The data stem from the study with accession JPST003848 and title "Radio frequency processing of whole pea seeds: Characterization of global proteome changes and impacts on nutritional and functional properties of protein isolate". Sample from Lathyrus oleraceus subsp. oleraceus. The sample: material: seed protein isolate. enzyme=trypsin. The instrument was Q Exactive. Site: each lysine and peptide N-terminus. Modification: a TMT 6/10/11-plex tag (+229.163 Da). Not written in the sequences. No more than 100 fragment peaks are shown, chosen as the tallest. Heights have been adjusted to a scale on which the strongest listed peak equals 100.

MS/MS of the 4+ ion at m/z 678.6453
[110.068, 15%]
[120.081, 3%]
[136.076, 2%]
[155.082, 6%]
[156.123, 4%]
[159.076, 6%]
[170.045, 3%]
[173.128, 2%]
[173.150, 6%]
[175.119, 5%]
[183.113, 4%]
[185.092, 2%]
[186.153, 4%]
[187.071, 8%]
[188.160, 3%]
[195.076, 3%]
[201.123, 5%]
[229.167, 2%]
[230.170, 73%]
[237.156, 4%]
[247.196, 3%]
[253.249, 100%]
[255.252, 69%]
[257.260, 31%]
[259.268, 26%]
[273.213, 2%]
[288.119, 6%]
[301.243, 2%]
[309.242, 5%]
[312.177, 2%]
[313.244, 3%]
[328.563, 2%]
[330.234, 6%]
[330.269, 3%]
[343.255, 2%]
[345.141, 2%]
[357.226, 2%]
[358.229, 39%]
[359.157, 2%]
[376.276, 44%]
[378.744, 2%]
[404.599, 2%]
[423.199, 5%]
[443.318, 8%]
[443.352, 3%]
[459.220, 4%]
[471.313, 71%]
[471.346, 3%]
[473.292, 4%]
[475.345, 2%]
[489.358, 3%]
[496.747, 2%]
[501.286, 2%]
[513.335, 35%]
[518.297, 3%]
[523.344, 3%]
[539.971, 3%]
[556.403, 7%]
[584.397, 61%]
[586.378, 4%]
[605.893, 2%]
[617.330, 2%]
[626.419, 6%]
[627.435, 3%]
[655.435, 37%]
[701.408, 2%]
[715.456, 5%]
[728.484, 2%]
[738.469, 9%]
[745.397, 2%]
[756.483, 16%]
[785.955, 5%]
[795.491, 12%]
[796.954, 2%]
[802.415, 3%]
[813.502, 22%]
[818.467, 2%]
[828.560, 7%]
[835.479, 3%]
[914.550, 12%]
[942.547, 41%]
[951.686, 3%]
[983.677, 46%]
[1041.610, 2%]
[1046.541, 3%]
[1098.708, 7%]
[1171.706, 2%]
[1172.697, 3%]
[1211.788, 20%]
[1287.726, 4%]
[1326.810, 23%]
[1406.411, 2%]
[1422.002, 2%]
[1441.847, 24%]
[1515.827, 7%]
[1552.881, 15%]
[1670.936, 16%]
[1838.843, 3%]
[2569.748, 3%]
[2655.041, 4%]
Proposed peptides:
1. QLLATGEVTQDDIDKIHK | 99%
Modified residues: only the fixed ones
Molecular formula: C111[13C]12H206N27[15N]3O37
Mass error: +1.7 ppm
Bond coverage: 16 of 17
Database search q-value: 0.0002
Organism: Pisum sativum
Neutral mass: 2710.552 Da
Order not fixed by the main ion series: T9-Q10
Fragment ions: y1 at 376.28 | y2 at 513.34 | y3 at 626.42 | y4 at 983.68 | y4+++ at 328.56 | y5 at 1098.71 | y6 at 1211.79 | y6+++ at 404.60 | y7 at 1326.81 | y8 at 1441.85 | y10 at 1670.94 | b1 at 358.23 | b2 at 471.31 | b3 at 584.40 | b4 at 655.44 | b5 at 756.48 | b6 at 813.50 | b7 at 942.55 | b8 at 1041.61 | y9-NH3 at 1552.88 | b5-H2O at 738.47 | b6-H2O at 795.49 | a1 at 330.23 | a2 at 443.32 | a3 at 556.40 | a4 at 627.44 | a5 at 728.48 | a7 at 914.55 | int. TG at 159.08 | int. VT-CO at 173.13 | int. VT-H2O at 183.11 | int. GE at 187.07 | int. VT at 201.12 | int. TGE at 288.12 | int. TQD at 345.14 | int. ATGE at 359.16 | int. KI-CO at 443.35 | int. KI at 471.35 | int. DK at 473.29 | int. IDK at 586.38 | int. DIDK at 701.41 | intact tag at 230.17